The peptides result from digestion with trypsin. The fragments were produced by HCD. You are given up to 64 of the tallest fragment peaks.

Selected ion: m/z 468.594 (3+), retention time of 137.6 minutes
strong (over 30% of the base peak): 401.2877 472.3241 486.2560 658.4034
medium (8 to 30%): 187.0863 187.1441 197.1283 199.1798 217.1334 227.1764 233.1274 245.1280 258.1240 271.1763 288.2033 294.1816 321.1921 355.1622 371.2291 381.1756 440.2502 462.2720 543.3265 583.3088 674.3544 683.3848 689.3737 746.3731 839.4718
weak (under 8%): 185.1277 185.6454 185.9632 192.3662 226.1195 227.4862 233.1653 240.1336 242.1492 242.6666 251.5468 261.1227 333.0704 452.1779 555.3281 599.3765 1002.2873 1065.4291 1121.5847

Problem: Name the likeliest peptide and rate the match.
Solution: KELDPYWALIR [0.99]

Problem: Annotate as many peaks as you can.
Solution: 185.1277 int AL; 199.1798 int LI-CO; 227.1764 int LI; 233.1274 int PY-CO; 240.1336 b2-H2O; 258.1240 int WA; 261.1227 int PY; 271.1763 y2-NH3; 288.2033 y2; 321.1921 y5-NH3²⁺; 371.2291 b3; 401.2877 y3; 472.3241 y4; 486.2560 b4; 583.3088 b5; 658.4034 y5; 746.3731 b6